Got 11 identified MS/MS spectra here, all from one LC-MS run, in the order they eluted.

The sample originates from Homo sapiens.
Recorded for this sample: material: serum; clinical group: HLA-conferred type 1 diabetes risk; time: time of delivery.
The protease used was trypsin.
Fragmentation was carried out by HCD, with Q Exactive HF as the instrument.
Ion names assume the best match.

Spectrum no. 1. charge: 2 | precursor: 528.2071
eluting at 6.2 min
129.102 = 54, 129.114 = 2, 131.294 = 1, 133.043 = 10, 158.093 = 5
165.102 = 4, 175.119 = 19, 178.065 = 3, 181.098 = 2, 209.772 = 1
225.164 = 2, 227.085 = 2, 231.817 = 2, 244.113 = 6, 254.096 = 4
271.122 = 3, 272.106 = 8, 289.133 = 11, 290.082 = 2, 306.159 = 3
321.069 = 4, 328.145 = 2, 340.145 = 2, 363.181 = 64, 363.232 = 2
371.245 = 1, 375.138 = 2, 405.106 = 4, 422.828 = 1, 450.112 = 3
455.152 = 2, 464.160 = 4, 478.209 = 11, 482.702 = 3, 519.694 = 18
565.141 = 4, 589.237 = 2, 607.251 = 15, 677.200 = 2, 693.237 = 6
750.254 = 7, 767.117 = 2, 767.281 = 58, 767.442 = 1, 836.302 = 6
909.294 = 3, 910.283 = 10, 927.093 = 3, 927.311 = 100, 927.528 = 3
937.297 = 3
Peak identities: imm R 129.114; imm C(cam) 133.043; y(1)-NH3 158.093; y(1) 175.119; b(2)-H2O 271.122; b(2)-NH3 272.106; b(2) 289.133; int. C(+57.02)E 290.082; y(2) 306.159; int. C(+57.02)C(+57.02) 321.069; y(3) 363.181; y(6)-H2O++ 375.138; int. C(+57.02)ED 405.106; int. C(+57.02)C(+57.02)E 450.112; y(7)-H2O++ 455.152; y(7)++ 464.160; y(4) 478.209; parent-NH3++ 519.694; int. C(+57.02)C(+57.02)ED 565.141; y(5)-H2O 589.237; y(5) 607.251; b(5) 693.237; b(6) 750.254; y(6) 767.281; y(7)-H2O 909.294; y(7)-NH3 910.283; y(7) 927.311
Peptide call: KC(+57.02)C(+57.02)EDGMR
Conf.: 0.99

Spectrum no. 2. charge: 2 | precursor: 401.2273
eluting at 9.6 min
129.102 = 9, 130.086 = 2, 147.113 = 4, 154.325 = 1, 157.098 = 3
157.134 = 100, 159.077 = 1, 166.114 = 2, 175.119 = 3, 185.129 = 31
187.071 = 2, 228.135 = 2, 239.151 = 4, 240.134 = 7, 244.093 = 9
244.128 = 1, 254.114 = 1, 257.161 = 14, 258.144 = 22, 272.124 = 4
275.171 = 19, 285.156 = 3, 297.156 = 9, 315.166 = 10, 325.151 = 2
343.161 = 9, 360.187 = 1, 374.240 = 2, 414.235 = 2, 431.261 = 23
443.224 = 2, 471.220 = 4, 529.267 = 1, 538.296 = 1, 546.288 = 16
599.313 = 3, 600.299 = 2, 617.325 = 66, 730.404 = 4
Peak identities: y(1)-H2O 129.102; y(1)-NH3 130.086; y(1) 147.113; int. GV 157.098; a(2) 157.134; int. AD-CO 159.077; b(2) 185.129; int. AD 187.071; int. VQ 228.135; int. ADG 244.093; y(2)-H2O 257.161; y(2)-NH3 258.144; int. DGV 272.124; y(2) 275.171; int. GVQ 285.156; int. ADGV 343.161; y(3) 374.240; y(4)-NH3 414.235; y(4) 431.261; y(5)-NH3 529.267; y(5) 546.288; y(6)-H2O 599.313; y(6)-NH3 600.299; y(6) 617.325; y(7) 730.404
Peptide call: ALADGVQK
Conf.: 0.99

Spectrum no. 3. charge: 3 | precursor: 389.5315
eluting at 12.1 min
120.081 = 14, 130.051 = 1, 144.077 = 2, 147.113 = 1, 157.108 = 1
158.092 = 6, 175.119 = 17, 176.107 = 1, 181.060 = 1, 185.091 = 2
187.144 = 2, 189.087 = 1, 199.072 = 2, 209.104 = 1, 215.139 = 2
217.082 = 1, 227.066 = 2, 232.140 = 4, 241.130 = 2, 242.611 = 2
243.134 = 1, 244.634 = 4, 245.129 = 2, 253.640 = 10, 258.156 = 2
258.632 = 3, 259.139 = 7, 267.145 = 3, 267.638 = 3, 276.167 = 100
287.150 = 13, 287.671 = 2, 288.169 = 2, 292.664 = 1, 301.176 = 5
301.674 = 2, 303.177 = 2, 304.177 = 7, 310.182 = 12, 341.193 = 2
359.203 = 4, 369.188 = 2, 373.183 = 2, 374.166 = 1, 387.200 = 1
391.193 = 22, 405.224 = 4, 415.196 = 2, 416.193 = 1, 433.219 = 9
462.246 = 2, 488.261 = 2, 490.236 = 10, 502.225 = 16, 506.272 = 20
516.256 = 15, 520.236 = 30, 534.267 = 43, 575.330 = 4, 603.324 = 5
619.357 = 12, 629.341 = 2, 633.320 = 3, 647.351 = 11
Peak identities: imm F 120.081; b(2)-NH3++ 144.077; y(1)-H2O 157.108; y(1)-NH3 158.092; y(1) 175.119; int. TL-CO 187.144; int. DT-CO 189.087; int. DT-H2O 199.072; int. TL 215.139; int. DT 217.082; int. LE 243.134; y(2)-H2O 258.156; b(4)-H2O++ 258.632; y(2)-NH3 259.139; b(4)++ 267.638; y(2) 276.167; b(2)-NH3 287.150; b(2) 304.177; int. RET-H2O 369.188; y(3)-H2O 373.183; y(3)-NH3 374.166; int. RET 387.200; y(3) 391.193; a(3) 405.224; b(3)-NH3 416.193; b(3) 433.219; y(4)-H2O 502.225; a(4) 506.272; b(4)-H2O 516.256; y(4) 520.236; b(4) 534.267; a(5) 619.357; b(5)-H2O 629.341; y(5) 633.320; b(5) 647.351
Peptide call: FRETLEDTR
Conf.: 0.99

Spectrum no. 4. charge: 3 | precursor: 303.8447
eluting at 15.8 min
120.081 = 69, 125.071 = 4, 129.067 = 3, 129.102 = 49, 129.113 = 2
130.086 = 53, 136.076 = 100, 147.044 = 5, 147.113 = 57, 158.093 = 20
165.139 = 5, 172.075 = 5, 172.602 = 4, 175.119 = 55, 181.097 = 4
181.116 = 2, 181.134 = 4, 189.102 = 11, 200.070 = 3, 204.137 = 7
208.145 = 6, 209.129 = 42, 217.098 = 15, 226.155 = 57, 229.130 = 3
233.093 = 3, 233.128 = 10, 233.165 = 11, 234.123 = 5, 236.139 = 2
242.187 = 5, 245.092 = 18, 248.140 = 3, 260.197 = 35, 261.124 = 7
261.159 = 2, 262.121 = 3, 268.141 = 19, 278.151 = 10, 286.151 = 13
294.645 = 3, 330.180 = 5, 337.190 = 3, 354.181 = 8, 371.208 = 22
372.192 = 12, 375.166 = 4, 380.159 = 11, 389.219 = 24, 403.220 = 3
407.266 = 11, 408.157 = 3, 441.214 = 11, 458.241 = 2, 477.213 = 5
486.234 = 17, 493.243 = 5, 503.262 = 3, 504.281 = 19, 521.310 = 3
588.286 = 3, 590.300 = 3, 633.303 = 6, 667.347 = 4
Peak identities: imm F 120.081; y(1)-H2O 129.102; y(1)-NH3 130.086; imm Y 136.076; y(1) 147.113; y(3)++ 204.137; b(2)-H2O 208.145; b(2)-NH3 209.129; b(2) 226.155; int. PY-CO 233.128; int. NF-CO 234.123; y(2)-H2O 242.187; y(2) 260.197; int. PY 261.124; y(4)++ 261.159; int. NF 262.121; b(3)-H2O 371.208; b(3)-NH3 372.192; int. PYN 375.166; b(3) 389.219; y(3) 407.266; b(4)-NH3 486.234; b(4) 503.262; y(4)-NH3 504.281; y(4) 521.310; b(5)-NH3 633.303; y(5)-NH3 667.347
Peptide call: KPYNFLK
Conf.: 0.98

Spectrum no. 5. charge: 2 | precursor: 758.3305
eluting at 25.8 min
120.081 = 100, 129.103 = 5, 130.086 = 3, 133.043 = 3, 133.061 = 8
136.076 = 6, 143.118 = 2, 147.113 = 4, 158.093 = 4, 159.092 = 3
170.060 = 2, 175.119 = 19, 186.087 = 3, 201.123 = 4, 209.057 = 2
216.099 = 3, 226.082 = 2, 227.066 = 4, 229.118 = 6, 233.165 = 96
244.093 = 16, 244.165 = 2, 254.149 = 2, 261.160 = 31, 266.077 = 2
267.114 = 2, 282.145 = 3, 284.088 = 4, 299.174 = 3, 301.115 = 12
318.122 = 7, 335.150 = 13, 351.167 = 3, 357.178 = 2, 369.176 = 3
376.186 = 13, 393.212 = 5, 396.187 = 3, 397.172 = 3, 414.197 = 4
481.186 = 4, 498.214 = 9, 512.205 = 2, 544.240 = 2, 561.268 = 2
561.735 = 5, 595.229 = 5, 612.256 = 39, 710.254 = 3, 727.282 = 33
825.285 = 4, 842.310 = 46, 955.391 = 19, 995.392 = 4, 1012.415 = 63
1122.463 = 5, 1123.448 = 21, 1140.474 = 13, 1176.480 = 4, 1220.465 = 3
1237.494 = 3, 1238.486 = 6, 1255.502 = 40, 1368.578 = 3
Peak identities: imm F 120.081; imm C(cam) 133.043; imm Y 136.076; y(1)-NH3 158.093; y(1) 175.119; int. QG 186.087; int. LD-CO 201.123; int. DQ-CO 216.099; int. LD 229.118; a(2) 233.165; int. DQ 244.093; b(2) 261.160; int. QGL 299.174; int. DQG 301.115; y(2)-NH3 318.122; y(2) 335.150; int. LDQ 357.178; b(3) 376.186; int. LDQG 414.197; y(3)-NH3 481.186; y(3) 498.214; b(5)-NH3 544.240; b(5) 561.268; y(9)-H2O++ 561.735; y(4)-NH3 595.229; y(4) 612.256; y(5)-NH3 710.254; y(5) 727.282; y(6)-NH3 825.285; y(6) 842.310; y(7) 955.391; y(8)-NH3 995.392; y(8) 1012.415; y(9)-H2O 1122.463; y(9)-NH3 1123.448; y(9) 1140.474; y(10)-H2O 1237.494; y(10) 1255.502; y(11) 1368.578
Peptide call: FLDQGLDDNYC(+57.02)R
Conf.: 0.99

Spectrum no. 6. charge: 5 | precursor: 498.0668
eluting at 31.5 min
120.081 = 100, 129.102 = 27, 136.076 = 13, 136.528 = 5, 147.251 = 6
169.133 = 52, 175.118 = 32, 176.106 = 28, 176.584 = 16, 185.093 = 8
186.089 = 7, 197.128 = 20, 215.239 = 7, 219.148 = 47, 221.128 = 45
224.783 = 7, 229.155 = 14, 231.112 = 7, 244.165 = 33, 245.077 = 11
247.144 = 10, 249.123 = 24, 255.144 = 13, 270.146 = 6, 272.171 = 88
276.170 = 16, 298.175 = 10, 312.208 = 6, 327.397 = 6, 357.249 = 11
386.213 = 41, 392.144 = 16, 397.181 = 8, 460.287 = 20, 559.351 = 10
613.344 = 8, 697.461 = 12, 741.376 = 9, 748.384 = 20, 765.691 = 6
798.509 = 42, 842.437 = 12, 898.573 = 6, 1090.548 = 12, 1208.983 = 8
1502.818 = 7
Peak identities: imm F 120.081; y(1) 175.118; int. PS 185.093; a(2) 221.128; b(2)-H2O 231.112; b(2) 249.123; y(2)-NH3 255.144; y(2) 272.171; int. PSI 298.175; y(3) 386.213; y(5) 613.344; b(9) 1090.548
Peptide call: FTFTLHLETPKPSISSSNLNPR
Conf.: 0.90

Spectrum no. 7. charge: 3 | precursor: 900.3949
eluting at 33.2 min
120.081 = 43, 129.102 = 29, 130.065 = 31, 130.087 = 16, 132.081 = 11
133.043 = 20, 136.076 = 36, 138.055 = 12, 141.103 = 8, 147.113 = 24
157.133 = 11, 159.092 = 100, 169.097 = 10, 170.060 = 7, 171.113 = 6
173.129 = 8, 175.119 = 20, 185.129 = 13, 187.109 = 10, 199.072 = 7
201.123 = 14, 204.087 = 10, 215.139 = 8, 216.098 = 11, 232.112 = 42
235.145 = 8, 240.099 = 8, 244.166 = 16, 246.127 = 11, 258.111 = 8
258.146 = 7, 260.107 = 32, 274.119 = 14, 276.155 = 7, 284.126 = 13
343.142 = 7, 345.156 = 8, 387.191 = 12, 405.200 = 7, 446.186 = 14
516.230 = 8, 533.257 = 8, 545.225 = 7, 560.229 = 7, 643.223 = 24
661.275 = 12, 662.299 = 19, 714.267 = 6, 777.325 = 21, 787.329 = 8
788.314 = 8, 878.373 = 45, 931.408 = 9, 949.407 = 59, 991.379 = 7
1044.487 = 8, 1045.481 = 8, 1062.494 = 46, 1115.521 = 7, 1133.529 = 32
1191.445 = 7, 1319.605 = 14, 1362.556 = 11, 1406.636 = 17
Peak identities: y(1)-H2O 129.102; y(1)-NH3 130.087; a(1) 133.043; y(1) 147.113; int. AL-CO 157.133; imm W 159.092; int. IS-CO 173.129; int. AL 185.129; int. IS 201.123; int. NT 216.098; a(2) 232.112; y(2)-H2O 258.146; b(2) 260.107; int. SW 274.119; y(2) 276.155; int. SWA 345.156; y(3)-H2O 387.191; y(3) 405.200; b(3) 446.186; y(4)-NH3 516.230; y(4) 533.257; b(4) 560.229; b(5) 661.275; y(5) 662.299; y(6) 777.325; y(7) 878.373; y(8)-H2O 931.408; y(8) 949.407; y(9)-H2O 1044.487; y(9)-H2O 13C 1045.481; y(9) 1062.494; y(10)-H2O 1115.521; y(10) 1133.529; y(11) 1319.605; b(12)-H2O 1362.556; y(12) 1406.636
Peptide call: C(+57.02)VWNTGSSQC(+57.02)ISWALATDEQEEK
Conf.: 0.99

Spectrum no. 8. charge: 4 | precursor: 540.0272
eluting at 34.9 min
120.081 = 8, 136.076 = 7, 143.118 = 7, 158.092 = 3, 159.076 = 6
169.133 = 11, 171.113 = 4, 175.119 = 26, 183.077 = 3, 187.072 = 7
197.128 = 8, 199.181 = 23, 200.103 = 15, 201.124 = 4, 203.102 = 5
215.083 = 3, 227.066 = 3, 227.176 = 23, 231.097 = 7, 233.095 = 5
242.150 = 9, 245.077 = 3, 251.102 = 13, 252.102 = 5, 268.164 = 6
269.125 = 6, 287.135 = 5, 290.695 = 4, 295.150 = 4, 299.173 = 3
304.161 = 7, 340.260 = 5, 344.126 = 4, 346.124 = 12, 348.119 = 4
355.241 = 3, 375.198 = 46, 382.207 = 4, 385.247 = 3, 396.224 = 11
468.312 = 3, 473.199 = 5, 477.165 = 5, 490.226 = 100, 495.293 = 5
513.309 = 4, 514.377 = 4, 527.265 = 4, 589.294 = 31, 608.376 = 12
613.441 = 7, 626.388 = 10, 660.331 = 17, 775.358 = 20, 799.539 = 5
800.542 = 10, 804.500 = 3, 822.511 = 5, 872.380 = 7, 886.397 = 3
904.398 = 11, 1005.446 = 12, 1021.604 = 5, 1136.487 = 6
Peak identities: int. VA-CO 143.118; y(1)-NH3 158.092; int. GT 159.076; int. PV-CO 169.133; int. VA 171.113; y(1) 175.119; int. DA 187.072; int. PV 197.128; a(2) 199.181; int. AQ 200.103; int. TE-CO 203.102; int. MT-H2O 215.083; int. ED-H2O 227.066; b(2) 227.176; int. TE 231.097; int. MT 233.095; int. LQ 242.150; int. ED 245.077; int. PVA 268.164; y(2)-NH3 287.135; y(5)++ 295.150; int. LQG 299.173; y(2) 304.161; b(3) 340.260; int. TED 346.124; y(3) 375.198; int. PVAQ 396.224; y(4)-NH3 473.199; int. MTED 477.165; y(4) 490.226; int. PVAQM 527.265; y(5) 589.294; b(6)-H2O 608.376; b(6) 626.388; y(6) 660.331; y(7) 775.358; b(8)-H2O 804.500; b(8) 822.511; y(8)-H2O 886.397; y(8) 904.398; y(9) 1005.446; b(10) 1021.604; y(10) 1136.487
Peptide call: ILLQGTPVAQMTEDAVDAER
Conf.: 0.99

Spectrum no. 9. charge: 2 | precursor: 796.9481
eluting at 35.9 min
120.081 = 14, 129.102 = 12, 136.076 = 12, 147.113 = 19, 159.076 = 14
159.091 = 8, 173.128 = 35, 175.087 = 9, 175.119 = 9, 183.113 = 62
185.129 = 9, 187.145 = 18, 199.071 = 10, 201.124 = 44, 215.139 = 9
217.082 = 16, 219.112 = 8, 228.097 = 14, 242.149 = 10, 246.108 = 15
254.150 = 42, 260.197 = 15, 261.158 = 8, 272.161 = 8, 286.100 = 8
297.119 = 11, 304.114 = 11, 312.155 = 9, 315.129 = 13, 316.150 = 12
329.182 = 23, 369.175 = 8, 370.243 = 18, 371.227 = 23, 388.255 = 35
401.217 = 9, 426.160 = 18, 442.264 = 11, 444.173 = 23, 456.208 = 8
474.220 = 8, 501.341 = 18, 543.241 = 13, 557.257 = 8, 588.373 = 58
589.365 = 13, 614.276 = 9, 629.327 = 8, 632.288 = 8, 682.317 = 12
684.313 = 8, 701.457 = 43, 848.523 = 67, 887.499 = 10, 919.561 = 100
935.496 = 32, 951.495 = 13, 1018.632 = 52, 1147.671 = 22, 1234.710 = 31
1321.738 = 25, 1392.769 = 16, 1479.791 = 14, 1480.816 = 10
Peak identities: imm F 120.081; y(1)-H2O 129.102; y(1) 147.113; int. SA 159.076; a(2) 173.128; b(2)-H2O 183.113; int. SE-H2O 199.071; b(2) 201.124; int. SE 217.082; int. AF 219.112; int. SAS-H2O 228.097; int. IQ 242.149; int. SAS 246.108; b(3)-H2O 254.150; y(2) 260.197; int. FL 261.158; b(3) 272.161; int. SSE 304.114; int. SEV 316.150; int. SIQ 329.182; y(3)-H2O 370.243; y(3)-NH3 371.227; y(3) 388.255; int. LSIQ 442.264; y(4) 501.341; b(6)-H2O 557.257; y(5) 588.373; y(6) 701.457; y(7) 848.523; y(8) 919.561; y(9) 1018.632; y(10) 1147.671; y(11) 1234.710; y(12) 1321.738; y(13) 1392.769
Peptide call: ISASSEVAFLSIQIK
Conf.: 0.99

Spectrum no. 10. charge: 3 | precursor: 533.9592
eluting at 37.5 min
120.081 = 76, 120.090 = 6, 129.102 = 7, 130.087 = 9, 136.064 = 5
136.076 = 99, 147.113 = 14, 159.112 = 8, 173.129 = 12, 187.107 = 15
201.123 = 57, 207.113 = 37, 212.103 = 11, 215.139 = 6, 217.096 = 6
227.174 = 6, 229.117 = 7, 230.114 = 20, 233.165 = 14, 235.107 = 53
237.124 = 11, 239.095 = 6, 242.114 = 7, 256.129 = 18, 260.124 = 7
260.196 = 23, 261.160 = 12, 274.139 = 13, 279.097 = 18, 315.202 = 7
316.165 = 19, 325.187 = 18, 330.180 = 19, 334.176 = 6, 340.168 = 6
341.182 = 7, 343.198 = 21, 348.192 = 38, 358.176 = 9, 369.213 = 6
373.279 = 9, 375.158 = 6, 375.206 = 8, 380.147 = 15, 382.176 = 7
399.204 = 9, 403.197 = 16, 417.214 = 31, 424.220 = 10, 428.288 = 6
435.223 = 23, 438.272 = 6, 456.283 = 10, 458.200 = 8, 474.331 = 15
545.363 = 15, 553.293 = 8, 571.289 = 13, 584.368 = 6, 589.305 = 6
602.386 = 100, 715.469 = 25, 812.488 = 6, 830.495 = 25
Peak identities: imm F 120.081; y(1)-H2O 129.102; y(1)-NH3 130.087; imm Y 136.076; y(1) 147.113; int. SI-CO 173.129; int. SI 201.123; a(2) 207.113; int. GAT-H2O 212.103; int. TL 215.139; b(2)-H2O 217.096; int. LL 227.174; int. DL 229.117; int. GAT 230.114; b(2) 235.107; int. SAT-H2O 242.114; int. SAT 260.124; y(2) 260.196; int. YD 279.097; b(3)-H2O 330.180; int. LGAT 343.198; b(3) 348.192; y(3) 373.279; int. TYD 380.147; b(4)-H2O 417.214; b(4) 435.223; y(4) 474.331; y(5) 545.363; y(6) 602.386; y(7) 715.469; y(8)-H2O 812.488; y(8) 830.495
Peptide call: FSISATYDLGATLLK
Conf.: 0.99

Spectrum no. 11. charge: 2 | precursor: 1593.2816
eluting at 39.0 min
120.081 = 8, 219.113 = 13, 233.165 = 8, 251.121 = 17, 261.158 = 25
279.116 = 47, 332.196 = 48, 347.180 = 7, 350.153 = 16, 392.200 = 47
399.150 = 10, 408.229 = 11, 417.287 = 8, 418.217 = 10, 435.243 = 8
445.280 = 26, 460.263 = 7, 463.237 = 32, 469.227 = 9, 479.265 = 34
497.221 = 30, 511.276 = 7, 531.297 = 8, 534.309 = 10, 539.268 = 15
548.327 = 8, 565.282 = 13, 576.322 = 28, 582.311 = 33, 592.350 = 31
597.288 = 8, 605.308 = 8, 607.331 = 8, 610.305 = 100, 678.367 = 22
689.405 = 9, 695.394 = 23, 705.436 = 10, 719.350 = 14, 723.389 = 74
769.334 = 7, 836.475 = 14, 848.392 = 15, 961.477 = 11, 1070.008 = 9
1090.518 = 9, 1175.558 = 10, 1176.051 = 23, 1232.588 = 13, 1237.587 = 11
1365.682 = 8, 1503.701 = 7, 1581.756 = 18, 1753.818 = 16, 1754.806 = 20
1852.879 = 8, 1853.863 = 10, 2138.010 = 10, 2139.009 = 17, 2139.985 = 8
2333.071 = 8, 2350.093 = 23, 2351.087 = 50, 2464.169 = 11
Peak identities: imm F 120.081; int. FA 219.113; a(2) 251.121; y(2) 261.158; b(2) 279.116; y(3) 332.196; b(3) 392.200; int. PDGE 399.150; int. FIF 408.229; y(4) 445.280; int. FIFA 479.265; a(4) 511.276; b(4) 539.268; a(5) 582.311; int. PDGEVV 597.288; y(5) 605.308; b(5) 610.305; a(6) 695.394; y(6) 719.350; b(6) 723.389; b(7) 836.475; y(7) 848.392; y(8) 961.477; y(9) 1090.518; y(10) 1237.587; y(11) 1365.682; y(13) 1581.756; y(15) 1753.818; y(16) 1852.879; y(19) 2138.010; y(19) 13C 2139.009; y(21)-NH3 2333.071; y(21) 2350.093; y(21) 13C 2351.087
Peptide call: MFIFAILPDGEVVGDSEKFEIENC(+57.02)LANK
Conf.: 0.99